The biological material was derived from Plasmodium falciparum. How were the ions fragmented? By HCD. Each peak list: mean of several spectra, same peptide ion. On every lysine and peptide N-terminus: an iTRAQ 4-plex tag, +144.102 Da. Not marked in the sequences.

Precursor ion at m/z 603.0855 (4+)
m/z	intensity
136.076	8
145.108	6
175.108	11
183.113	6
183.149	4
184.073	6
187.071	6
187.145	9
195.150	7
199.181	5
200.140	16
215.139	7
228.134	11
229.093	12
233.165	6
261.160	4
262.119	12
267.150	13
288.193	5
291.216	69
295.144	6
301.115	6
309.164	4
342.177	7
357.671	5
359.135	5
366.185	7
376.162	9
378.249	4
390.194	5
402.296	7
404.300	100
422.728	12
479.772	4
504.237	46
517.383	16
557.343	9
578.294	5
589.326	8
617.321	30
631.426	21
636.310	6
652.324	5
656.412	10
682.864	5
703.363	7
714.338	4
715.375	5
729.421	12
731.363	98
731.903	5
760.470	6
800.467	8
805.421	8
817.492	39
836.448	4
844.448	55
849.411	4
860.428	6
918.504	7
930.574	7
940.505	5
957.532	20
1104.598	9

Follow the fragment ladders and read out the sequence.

With a charge of 4+, the precursor at m/z 603.0855 amounts to 2408.313 Da as a neutral molecule.

y series, read from the C-terminus, beginning at water plus a proton (19.018):
y1 291.216: +272.198 = K(+144.10)
y2 404.300: +113.084 = L/I
y3 517.383: +113.083 = L/I
y4 631.426: +114.043 = N
y5 760.470: +129.044 = E
y6 817.492: +57.022 = G
y7 930.574: +113.082 = L/I
From the end of the y ladder to the whole peptide (MH+): 1478.75 = an unread stretch

b series, read from the N-terminus, starting from a proton (1.007):
b2 390.194: +389.187 = a gap that may be M + N, after taking off the terminal +144.10 (this step gives no order)
b3 504.237: +114.043 = N
b4 617.321: +113.084 = L/I
b5 731.363: +114.042 = N
b6 844.448: +113.085 = L/I
b7 957.532: +113.084 = L/I
b8 1104.598: +147.066 = F

Across the two ladders, b 1104.598 to the complement of y 930.574: 375.16 = an unread stretch

So far the sequence reads [389.187 Da]NLNLLF[375.16 Da]LGENLLK, with masses in place of the unread parts. Mass does not tell L from I, so L stands for either.

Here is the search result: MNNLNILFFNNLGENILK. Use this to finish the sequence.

389.187: [+144.1021]-MN, 389.185 by calculation
375.16: FNN, 375.154 by calculation
Its calculated mass is 2408.313 Da, and the precursor gives 2408.313.

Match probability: 0.99
What each peak is:
m/z 291.216: y1
m/z 404.300: y2
m/z 517.383: y3
m/z 631.426: y4
m/z 760.470: y5
m/z 817.492: y6
m/z 930.574: y7
m/z 390.194: b2
m/z 504.237: b3
m/z 617.321: b4
m/z 731.363: b5
m/z 844.448: b6
m/z 957.532: b7
m/z 1104.598: b8
m/z 800.467: y6-NH3
m/z 714.338: b5-NH3
m/z 940.505: b7-NH3
m/z 589.326: a4
m/z 703.363: a5
m/z 187.071: internal-GE
m/z 200.140: internal-NL-CO
m/z 228.134: internal-NL
m/z 229.093: internal-NN
m/z 233.165: internal-LF-CO
m/z 261.160: internal-LF
m/z 262.119: internal-FN
m/z 267.150: internal-FF-CO
m/z 295.144: internal-FF
m/z 301.115: internal-GEN
m/z 342.177: internal-NNL
m/z 376.162: internal-FNN
m/z 145.108: cleaved tag